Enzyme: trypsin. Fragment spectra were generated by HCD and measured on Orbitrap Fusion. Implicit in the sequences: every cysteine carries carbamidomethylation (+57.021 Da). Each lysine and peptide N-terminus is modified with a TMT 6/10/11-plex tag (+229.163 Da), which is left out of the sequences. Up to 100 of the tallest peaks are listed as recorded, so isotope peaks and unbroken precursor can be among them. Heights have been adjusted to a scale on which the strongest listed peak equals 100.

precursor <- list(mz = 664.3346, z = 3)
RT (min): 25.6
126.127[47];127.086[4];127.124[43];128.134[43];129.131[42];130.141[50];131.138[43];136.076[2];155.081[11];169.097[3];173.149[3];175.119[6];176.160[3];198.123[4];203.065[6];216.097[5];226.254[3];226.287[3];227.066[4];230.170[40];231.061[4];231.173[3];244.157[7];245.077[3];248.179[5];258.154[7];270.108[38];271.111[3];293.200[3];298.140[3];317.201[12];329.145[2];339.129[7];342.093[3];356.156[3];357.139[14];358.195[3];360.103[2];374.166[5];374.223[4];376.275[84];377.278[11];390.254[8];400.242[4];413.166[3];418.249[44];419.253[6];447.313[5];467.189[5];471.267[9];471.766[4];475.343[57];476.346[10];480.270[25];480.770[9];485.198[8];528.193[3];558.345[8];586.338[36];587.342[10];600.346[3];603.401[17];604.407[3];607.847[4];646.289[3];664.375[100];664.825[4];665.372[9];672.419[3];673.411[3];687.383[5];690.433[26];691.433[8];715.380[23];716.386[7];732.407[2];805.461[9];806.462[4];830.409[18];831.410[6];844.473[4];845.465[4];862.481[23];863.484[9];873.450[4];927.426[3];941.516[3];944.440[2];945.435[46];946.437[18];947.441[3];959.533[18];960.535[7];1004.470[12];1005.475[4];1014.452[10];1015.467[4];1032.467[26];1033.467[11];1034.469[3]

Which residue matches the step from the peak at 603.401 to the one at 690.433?
Subtraction gives 87.032, which matches the residue mass of serine (S) (87.032).

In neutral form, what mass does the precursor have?
Neutral mass: 1989.982 Da; formula: (m/z − 1.00728) × 3.

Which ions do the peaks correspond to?
376.275: y1
475.343: y2
603.401: y3
690.433: y4
805.461: y5
862.481: y6
959.533: y7
480.270: y7(2+)
317.201: b1
418.249: b2
586.338: b4
715.380: b5
830.409: b6
945.435: b7
1032.467: b8
672.419: y4-H2O
673.411: y4-NH3
844.473: y6-H2O
941.516: y7-H2O
471.267: y7-H2O(2+)
400.242: b2-H2O
927.426: b7-H2O
1014.452: b8-H2O
390.254: a2
558.345: a4
687.383: a5
1004.470: a8
127.086: int PG-CO
155.081: int PG
169.097: int PA
203.065: int DS
216.097: int SQ
227.066: int ED-H2O
231.061: int DD
245.077: int ED
270.108: int PGD
298.140: int PAE
342.093: int EDD-H2O
357.139: int DSPG
360.103: int EDD
413.166: int PAED
485.198: int PGDSQ
528.193: int PAEDD
230.170: tag ion
126.127: reporter ion
127.124: reporter ion
128.134: reporter ion
129.131: reporter ion
130.141: reporter ion
131.138: reporter ion
231.173: tag ion iso1
271.111: int PGD iso1
377.278: y1 iso1
419.253: b2 iso1
471.766: y7-H2O(2+) iso1
476.346: y2 iso1
480.770: y7(2+) iso1
587.342: b4 iso1
604.407: y3 iso1
691.433: y4 iso1
716.386: b5 iso1
806.462: y5 iso1
831.410: b6 iso1
863.484: y6 iso1
946.437: b7 iso1
947.441: b7 iso2
960.535: y7 iso1
1005.475: a8 iso1
1033.467: b8 iso1
1034.469: b8 iso2

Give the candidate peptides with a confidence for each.
STPAEDDSPGDSQVK
ID confidence: almost certain

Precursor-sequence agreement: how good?
-3.9 ppm, based on a calculated m/z of 664.3372.